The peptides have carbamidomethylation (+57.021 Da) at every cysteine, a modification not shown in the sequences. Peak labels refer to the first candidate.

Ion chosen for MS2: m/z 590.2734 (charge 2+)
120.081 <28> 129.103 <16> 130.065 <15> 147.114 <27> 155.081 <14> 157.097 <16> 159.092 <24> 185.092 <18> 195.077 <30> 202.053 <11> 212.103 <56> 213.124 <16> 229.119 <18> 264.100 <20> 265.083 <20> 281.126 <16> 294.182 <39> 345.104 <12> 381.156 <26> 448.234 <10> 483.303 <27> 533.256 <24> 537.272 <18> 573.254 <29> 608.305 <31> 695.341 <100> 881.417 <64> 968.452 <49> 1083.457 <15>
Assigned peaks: y1 +K (147.114), y2 +F (294.182), y4 +QD (537.272), y5 +A (608.305), y6 +S (695.341), y7 +W (881.417), y8 +S (968.452), y9(2+) +P (533.256), b2 +NP (212.103), y1-18 (129.103), b2-17 (195.077), b3-18 (281.126), internal PS-28 (157.097), internal PS (185.092), F immonium (120.081), W immonium (159.092)
Candidate: NPSWSAQDFK
Confidence: 99%
Modifications: none; Elemental formula: C53H74N14O17; Precursor error: -2.9 ppm; Bonds covered: 8 of 9; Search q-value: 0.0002; Protein: DNA, SC111 (AO090701000540, Q2U877); Taxon: Aspergillus oryzae; Measured neutral mass: 1178.532 Da; Residues the ladder does not order: Q7-D8

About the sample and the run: Organisms in this study: Lathyrus oleraceus and Aspergillus oryzae RIB40. Recorded for this sample: material: aqueous extract of colonized pea; time: 7 days; medium: whole yellow pea (solid-state fermentation). Protease used: trypsin. For these measurements the instrument was Orbitrap Exploris 480.